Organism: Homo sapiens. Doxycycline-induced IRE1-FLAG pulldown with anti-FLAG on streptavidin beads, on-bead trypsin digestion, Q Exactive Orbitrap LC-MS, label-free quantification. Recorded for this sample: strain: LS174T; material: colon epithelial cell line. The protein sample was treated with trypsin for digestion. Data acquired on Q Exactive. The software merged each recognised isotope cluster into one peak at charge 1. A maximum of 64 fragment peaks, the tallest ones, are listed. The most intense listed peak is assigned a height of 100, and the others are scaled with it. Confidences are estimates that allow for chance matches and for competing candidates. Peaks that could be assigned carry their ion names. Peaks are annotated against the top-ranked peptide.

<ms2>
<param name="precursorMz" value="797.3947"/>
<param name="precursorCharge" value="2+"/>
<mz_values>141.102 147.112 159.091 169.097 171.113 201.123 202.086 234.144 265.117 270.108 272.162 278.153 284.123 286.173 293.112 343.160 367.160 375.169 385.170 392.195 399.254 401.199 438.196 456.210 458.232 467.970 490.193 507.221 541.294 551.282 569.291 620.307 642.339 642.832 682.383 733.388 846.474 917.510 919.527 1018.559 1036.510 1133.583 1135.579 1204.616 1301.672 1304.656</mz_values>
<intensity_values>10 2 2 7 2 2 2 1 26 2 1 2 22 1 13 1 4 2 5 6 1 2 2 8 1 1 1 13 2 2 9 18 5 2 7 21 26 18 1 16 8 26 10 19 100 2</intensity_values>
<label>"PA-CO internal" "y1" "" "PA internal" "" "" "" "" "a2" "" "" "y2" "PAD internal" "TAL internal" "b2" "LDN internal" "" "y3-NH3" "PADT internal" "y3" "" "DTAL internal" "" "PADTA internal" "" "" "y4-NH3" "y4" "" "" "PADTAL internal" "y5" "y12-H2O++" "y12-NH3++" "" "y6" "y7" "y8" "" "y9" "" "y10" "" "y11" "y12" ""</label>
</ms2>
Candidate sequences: {"YEPADTALLLDNMK": "99%"}
Error: -0.5 ppm
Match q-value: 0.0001
Protein match: Anterior gradient protein 2 homolog (AGR2, O95994)
Organism: Homo sapiens
Measured neutral mass: 1592.775 Da
Specificity: one end was not made by the enzyme
Residues the ladder does not order: Y1-E2